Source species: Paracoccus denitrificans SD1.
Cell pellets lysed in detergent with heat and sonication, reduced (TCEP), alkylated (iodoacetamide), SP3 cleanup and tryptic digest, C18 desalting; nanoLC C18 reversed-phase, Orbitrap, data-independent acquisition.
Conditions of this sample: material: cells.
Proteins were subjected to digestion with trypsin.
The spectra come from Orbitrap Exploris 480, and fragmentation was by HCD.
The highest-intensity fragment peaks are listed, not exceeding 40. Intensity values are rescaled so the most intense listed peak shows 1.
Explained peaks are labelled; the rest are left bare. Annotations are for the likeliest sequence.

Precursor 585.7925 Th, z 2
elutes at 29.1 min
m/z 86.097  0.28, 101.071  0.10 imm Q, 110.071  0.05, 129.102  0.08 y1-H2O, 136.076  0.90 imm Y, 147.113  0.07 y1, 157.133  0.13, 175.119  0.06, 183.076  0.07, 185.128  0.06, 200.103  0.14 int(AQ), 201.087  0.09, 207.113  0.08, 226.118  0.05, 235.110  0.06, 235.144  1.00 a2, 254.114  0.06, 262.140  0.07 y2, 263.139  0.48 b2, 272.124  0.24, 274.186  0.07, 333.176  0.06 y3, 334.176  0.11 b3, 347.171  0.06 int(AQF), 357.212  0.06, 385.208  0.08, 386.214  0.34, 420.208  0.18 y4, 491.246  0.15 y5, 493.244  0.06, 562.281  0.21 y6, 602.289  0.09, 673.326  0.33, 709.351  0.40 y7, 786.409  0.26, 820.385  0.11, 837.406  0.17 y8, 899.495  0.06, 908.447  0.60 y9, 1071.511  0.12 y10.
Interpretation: VYAQFAASADK [0.99]
Mods: none | Chemical formula: C53H79N13O17 | Share of listed intensity explained: 65% | Source protein: Dihydroxy-acid dehydratase (ilvD, A1B673) | Protein positions: 594-604 | Taxon: Paracoccus denitrificans | Order not fixed by the main ion series: none